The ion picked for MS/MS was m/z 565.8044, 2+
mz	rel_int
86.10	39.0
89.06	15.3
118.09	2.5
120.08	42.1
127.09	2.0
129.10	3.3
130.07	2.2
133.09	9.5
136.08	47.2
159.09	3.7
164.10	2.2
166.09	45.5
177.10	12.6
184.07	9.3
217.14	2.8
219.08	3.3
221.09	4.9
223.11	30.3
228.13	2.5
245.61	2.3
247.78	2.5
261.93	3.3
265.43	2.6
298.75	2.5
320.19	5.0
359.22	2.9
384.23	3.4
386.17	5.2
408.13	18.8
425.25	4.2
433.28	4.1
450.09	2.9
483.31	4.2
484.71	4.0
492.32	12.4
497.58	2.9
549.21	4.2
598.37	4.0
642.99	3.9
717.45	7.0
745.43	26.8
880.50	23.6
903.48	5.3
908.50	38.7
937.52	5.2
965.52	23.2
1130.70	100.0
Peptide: VQRLTFYGF
Probability correct: 99%
Mods: none; Elemental formula: C55H79N13O13; Monoisotopic mass: 1129.5920 Da; Error: +2.0 ppm; Matched intensity: 58%; Bonds covered: 6 of 8; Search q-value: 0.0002; From protein: Centriolar satellite-associated tubulin polyglutamylase complex regulator 1 (CSTPP1, Q9H6J7); Protein positions: 230-238; Taxon: Homo sapiens; Observed mass: 1129.594 Da; Residues whose order the peaks leave open: V1-Q2, L4-T5
Explained peaks:
86.10 imm. L/I
120.08 imm. F
136.08 imm. Y
166.09 y1
221.09 int(YG)
223.11 y2
228.13 b2
384.23 b3
386.17 y3
598.37 b5
717.45 a6
745.43 b6
880.50 a7
903.48 y7
908.50 b7
937.52 a8
965.52 b8

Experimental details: The sample is from Homo sapiens. Recorded for this sample: material: ovarian tumor tissue; clinical group: high-grade serous ovarian carcinoma; extract: MHC class I immunoprecipitated peptides (W6/32). Peptides analyzed as is, no protease digest. Spectra from Q Exactive HF.